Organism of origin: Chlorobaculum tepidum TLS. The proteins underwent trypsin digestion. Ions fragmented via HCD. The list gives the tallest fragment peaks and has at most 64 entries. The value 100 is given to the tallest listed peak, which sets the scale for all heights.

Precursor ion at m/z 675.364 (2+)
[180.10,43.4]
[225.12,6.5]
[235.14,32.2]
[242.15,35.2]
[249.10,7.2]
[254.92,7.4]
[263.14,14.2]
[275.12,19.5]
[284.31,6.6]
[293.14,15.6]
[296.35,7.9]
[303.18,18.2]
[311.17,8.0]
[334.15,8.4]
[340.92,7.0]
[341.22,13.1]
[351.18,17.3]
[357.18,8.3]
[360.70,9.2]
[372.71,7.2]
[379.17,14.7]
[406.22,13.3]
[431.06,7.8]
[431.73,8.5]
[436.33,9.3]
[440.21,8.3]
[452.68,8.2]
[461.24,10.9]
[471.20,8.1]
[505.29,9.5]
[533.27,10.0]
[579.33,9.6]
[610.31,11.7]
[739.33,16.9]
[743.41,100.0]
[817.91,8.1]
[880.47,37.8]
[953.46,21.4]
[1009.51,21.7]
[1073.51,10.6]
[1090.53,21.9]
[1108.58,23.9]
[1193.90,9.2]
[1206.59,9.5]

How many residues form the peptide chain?
Its length is 11 residues.

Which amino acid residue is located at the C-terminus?
R, arginine.

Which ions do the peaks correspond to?
303.18 = y2, 533.27 = y4, 743.41 = y6, 880.47 = y7, 1009.51 = y8, 1108.58 = y9, 242.15 = b2, 341.22 = b3, 431.73 = y7-H2O²⁺, 610.31 = y10-NH3²⁺, 225.12 = b2-NH3, 357.18 = QVE internal

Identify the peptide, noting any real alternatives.
IQVEHPITEQR (0.99)

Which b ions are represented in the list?
b2 and b3.